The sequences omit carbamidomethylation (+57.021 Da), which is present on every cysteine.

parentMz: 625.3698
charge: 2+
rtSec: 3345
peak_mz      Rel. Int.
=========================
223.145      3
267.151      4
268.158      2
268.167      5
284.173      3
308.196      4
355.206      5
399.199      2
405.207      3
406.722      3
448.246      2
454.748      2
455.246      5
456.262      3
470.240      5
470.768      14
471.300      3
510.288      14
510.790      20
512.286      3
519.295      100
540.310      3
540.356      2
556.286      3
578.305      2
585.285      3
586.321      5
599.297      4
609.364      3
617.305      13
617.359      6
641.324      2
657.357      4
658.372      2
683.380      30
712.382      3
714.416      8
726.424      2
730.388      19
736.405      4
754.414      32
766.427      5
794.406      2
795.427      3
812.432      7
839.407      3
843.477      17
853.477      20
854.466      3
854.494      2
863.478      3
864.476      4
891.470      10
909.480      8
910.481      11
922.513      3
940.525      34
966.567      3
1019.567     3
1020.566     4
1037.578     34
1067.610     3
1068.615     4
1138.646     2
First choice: VIPPLLFDAHK (prob. 0.99)
Precursor error: +1.6 ppm
Explained intensity: 59%
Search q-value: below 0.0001
Precursor neutral mass: 1248.725 Da
Stretches of unproven order: V1-I2, H10-K11
Explained peaks:
519.30 → y9²⁺
1037.58 → y9
940.53 → y8
683.38 → int PPLLFD
730.39 → y6
843.48 → y7
470.77 → y8²⁺
510.29 → y9-H2O²⁺
617.31 → y5
355.21 → y3
586.32 → int PLLFD
470.24 → y4
308.20 → int IPP
599.30 → y5-H2O
1020.57 → y9-NH3
284.17 → y2
922.51 → y8-H2O
712.38 → y6-H2O
966.57 → b9
1019.57 → y9-H2O
471.30 → int PLLF

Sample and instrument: This sample is of Adineta vaga origin. Conditions of this sample: material: whole animal soluble protein extract. Enzyme: trypsin. Acquired on timsTOF Pro.